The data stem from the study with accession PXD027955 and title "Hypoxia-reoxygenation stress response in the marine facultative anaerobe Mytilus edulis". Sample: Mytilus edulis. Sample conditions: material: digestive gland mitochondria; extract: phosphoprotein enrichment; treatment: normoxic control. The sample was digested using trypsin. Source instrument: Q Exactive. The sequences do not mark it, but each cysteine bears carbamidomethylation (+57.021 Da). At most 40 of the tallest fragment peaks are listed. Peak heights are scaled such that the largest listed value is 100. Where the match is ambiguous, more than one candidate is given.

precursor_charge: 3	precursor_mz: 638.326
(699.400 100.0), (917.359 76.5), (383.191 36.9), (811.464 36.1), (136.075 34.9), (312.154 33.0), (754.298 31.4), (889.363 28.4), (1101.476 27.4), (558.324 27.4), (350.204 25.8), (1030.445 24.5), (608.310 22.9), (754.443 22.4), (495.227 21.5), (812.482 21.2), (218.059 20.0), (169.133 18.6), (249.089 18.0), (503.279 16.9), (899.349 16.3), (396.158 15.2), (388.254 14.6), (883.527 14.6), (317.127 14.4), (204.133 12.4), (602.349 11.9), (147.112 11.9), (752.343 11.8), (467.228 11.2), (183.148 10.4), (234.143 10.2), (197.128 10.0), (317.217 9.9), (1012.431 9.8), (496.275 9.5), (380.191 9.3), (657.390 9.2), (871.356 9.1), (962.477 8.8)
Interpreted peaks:
- y1+ +K, 147.112
- y2+ +G, 204.133
- y3+ +L, 317.217
- y4+ +A, 388.254
- y5+ +D, 503.279
- y6+ +V, 602.349
- y7+ +P, 699.400
- y7++, 350.204
- y8+ +L, 812.482
- y9+ +A, 883.527
- b3+ +ELH, 380.191
- b4+ +S, 467.228
- b7+ +DDG, 754.298
- b8+ +Y, 917.359
- b9+ +L, 1030.445
- b10+ +A, 1101.476
- b8-H2O+, 899.349
- b9-H2O+, 1012.431
- a8+, 889.363
- internal PV-CO, 169.133
- internal PV, 197.128
- internal PVD, 312.154
- internal PVDA, 383.191
- internal PVDAL, 496.275
- Imm-Y, 136.075
Best match: ELHSDDGYLALPVDALGK, almost certain, 99%
Modifications: none; Monoisotopic mass: 1911.9578 Da; Share of listed intensity explained: 71%; Cleavages seen: 13 of 17; From protein: IgGFc-binding protein N-terminal domain-containing protein (MEDL_1194, A0A8S3PQQ0); Protein's organism: Mytilus edulis; Residues the ladder does not order: E1-H3, D5-G7